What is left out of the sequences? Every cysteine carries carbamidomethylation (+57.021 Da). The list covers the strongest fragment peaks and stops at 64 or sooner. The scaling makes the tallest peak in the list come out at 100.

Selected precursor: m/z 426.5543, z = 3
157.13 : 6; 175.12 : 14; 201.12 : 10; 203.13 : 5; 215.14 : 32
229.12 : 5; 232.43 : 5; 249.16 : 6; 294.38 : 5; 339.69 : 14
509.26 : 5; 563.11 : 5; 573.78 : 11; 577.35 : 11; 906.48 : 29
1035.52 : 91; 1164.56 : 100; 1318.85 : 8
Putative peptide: LEEVEEAFRR, high
PTMs: none
Precursor mass error: -0.1 ppm
Bond coverage: 5 of 9
Taxon: Caenorhabditis elegans
Explained peaks: 175.12 y1, 201.12 int(EV-CO), 215.14 a2, 229.12 int(EV), 339.69 y5++, 509.26 y8-H2O++, 573.78 y9-H2O++, 906.48 y7, 1035.52 y8, 1164.56 y9

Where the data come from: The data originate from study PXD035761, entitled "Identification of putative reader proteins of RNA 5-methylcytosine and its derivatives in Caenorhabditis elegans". Sample source (organism): Caenorhabditis elegans. Proteins were digested with trypsin. Instrument of acquisition: Q Exactive. Where isotope peaks gave a fragment's charge, it was converted to its singly charged m/z.